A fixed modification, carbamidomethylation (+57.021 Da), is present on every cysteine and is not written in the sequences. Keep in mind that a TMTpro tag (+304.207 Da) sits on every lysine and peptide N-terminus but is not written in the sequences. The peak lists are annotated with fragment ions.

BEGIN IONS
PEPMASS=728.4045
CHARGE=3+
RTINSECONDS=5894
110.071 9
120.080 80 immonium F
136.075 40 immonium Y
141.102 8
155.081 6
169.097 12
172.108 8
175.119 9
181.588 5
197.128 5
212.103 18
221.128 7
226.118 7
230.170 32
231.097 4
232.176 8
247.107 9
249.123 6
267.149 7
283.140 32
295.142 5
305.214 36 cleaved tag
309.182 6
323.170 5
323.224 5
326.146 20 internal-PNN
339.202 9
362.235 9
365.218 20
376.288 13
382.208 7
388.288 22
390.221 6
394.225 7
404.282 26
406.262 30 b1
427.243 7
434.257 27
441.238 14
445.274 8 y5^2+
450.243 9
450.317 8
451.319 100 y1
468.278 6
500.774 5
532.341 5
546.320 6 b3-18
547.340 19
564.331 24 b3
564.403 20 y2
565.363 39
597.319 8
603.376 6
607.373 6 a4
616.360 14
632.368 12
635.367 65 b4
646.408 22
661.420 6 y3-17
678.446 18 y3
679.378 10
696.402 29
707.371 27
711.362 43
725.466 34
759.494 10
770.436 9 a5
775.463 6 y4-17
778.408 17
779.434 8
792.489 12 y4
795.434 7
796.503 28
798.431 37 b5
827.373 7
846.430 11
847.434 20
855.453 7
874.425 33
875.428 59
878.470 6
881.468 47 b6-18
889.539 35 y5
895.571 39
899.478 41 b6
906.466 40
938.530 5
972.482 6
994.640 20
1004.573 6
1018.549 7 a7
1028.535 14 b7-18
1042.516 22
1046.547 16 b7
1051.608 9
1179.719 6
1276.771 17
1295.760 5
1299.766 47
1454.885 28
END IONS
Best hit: TGTAYTFFTPNNIK (confidence 0.99)
Mods: only the fixed ones
Elemental formula: C89[13C]14H157N19[15N]4O28
Calculated mass: 2182.1920 Da
Mass error: -0.1 ppm
Bonds covered: 11 of 13
From protein: Probable ATP-dependent RNA helicase DDX5 (Ddx5, Q61656)
Residues: 438-451
Likely also present: VLELMNK [z=2] - 565.363: y2, 646.408: b3, 696.402: y3, 759.494: b4, 938.530: y5, 1004.573: b6, 1051.608: y6

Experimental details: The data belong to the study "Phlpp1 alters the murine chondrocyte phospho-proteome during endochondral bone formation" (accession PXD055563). Source species: Mus musculus. Protein digestion was performed with trypsin. The peptides were measured on Orbitrap Fusion Lumos.